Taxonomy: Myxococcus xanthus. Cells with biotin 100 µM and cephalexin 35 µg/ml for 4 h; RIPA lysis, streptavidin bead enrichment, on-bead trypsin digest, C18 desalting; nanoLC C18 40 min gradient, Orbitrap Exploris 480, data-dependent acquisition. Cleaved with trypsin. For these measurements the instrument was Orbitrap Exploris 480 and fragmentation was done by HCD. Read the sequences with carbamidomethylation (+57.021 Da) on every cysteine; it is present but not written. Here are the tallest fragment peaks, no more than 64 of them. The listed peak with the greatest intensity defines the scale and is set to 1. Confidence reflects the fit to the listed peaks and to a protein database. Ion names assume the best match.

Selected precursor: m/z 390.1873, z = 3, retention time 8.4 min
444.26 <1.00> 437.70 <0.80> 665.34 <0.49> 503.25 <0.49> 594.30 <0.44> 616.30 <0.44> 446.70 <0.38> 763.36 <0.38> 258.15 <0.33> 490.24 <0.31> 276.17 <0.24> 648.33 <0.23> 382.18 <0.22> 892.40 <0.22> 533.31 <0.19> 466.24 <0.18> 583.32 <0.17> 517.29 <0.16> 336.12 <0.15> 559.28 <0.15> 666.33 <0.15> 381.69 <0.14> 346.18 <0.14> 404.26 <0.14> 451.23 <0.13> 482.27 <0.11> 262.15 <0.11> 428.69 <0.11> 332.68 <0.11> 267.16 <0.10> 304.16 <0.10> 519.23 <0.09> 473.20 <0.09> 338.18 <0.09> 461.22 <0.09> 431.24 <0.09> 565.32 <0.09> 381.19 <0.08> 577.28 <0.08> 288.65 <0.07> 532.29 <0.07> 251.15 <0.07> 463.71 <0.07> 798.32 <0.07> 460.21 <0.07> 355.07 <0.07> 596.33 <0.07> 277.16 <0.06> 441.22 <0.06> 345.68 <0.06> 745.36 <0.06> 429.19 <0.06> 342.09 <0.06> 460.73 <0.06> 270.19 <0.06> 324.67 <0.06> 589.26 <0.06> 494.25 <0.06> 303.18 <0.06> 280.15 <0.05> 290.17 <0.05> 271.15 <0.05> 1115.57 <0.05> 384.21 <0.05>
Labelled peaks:
258.15	y4-H2O++
267.16	y4++
276.17	y2
277.16	b2
324.67	y5++
382.18	y6++
404.26	y3
437.70	y7-H2O++
446.70	y7++
494.25	y8-H2O++
503.25	y8++
533.31	y4
648.33	y5
745.36	y6-H2O
763.36	y6
892.40	y7
Peptide candidates:
1. YLEDDEKTR | 99%
Chemical formula: C49H77N13O20
Mass error: -0.6 ppm
Neutral mass: 1167.540 Da
Residues the ladder does not order: T8-R9
Another precursor seems to contribute: YGDPATR, charge 2, m/z 390.19; its peaks: b3 336.12, y4 444.26, y5 559.28, y6 616.30